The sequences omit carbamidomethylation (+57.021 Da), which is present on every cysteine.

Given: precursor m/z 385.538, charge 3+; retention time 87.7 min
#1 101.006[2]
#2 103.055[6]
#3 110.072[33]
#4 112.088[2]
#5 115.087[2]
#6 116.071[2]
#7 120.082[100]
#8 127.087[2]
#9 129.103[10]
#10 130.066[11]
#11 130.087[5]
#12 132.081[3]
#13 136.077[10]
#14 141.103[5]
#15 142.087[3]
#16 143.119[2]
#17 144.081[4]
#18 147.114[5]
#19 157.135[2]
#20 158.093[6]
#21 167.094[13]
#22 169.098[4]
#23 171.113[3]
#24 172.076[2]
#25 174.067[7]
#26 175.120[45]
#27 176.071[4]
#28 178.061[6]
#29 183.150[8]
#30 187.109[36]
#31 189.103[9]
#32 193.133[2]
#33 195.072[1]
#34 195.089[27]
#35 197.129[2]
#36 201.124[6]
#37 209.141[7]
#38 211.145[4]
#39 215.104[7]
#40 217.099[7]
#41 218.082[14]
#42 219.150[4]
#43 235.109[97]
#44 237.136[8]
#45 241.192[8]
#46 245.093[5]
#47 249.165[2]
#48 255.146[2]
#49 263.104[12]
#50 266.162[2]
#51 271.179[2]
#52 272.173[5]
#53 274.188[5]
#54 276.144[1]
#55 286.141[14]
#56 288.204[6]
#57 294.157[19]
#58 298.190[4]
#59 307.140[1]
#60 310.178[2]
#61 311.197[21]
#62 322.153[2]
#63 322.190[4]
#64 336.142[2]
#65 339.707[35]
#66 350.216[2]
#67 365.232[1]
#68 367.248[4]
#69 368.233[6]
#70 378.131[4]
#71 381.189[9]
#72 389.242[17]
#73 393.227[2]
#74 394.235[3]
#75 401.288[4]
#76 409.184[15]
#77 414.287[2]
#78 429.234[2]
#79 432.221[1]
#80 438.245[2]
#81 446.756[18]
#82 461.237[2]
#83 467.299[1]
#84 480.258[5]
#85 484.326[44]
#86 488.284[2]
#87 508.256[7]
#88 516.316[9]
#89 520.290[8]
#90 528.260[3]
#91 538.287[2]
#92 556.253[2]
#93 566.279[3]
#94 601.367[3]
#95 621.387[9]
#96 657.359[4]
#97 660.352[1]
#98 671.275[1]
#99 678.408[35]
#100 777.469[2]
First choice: N[+0.9840]FDVGHVPIR, almost certain
Modifications: deamidation on N1 | Bonds covered: 9 of 9 | Source protein: Methionine aminopeptidase 2 (METAP2, P50579) | Protein positions: 386-395 | Taxon: Homo sapiens | Neutral mass: 1153.592 Da
Fragment annotation: imm(F) 120.08 | a2 235.11 | y1 175.12 | y4 484.33 | DV-CO internal 187.11 | y6²⁺ 339.71 | y6 678.41 | imm(H) 110.07 | GH internal 195.09 | y5²⁺ 311.20 | VGH internal 294.16 | y8²⁺ 446.76 | y7²⁺ 389.24 | DVGH internal 409.18 | GH-CO internal 167.09 | b2 263.10 | y5 621.39 | y9²⁺ 520.29 | PI-CO internal 183.15 | HV internal 237.14 | DV internal 215.10 | HV-CO internal 209.14 | y3-NH3 368.23 | y2 288.20 | y1-NH3 158.09 | b2-H2O 245.09 | PI internal 211.15 | b3 378.13 | y3-H2O 367.25 | VGHV internal 393.23 | y2-NH3 271.18 | y8-NH3²⁺ 438.25 | y3²⁺ 193.13 | imm(R-NH3) 112.09 | VP internal 197.13 | b6²⁺ 336.14 | y7 777.47 | b6 671.28 | y4-NH3 467.30

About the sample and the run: Species: Homo sapiens. Conditions of this sample: method: Q Exactive, LC-MS/MS. Proteins were proteolysed with trypsin. Frag. method: HCD.